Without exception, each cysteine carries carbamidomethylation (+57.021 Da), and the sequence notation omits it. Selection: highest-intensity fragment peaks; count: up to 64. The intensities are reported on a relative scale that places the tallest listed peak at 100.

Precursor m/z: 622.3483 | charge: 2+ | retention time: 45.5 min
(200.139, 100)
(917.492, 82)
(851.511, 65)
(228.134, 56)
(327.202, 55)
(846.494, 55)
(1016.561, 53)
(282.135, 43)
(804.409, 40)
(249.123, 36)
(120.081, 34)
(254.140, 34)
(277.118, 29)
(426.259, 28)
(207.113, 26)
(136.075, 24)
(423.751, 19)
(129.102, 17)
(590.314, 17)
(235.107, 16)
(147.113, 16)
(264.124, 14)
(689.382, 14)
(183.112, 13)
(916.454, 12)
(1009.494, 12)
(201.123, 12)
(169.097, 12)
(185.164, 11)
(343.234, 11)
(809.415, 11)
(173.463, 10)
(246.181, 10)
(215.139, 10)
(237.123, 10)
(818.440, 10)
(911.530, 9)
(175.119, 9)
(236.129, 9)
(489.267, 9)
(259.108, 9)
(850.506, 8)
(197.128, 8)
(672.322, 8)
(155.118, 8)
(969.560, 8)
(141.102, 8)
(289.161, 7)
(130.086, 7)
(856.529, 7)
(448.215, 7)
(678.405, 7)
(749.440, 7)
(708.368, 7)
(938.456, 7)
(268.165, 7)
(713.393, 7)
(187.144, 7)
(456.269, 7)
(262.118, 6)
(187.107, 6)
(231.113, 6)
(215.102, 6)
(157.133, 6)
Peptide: NLVIDVTGADVK
Estimated confidence: firm, 99%
PTMs: none; Molecular formula: C54H94N14O19; Cleavages seen: 8 of 11; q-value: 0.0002; Residues whose order the peaks leave open: N1-L2, G8-D10
Explained peaks: y1-H2O (129.102) | y1-NH3 (130.086) | y1 (147.113) | a2 (200.139) | b2 (228.134) | y2 (246.181) | b3 (327.202) | y5 (489.267) | y6 (590.314) | y7 (689.382) | y8 (804.409) | y9 (917.492) | y10 (1016.561)

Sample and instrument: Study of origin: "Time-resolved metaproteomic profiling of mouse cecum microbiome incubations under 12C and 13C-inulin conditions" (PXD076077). Peptides were generated by digestion with trypsin. Note that the data were acquired on Orbitrap Fusion with HCD fragmentation.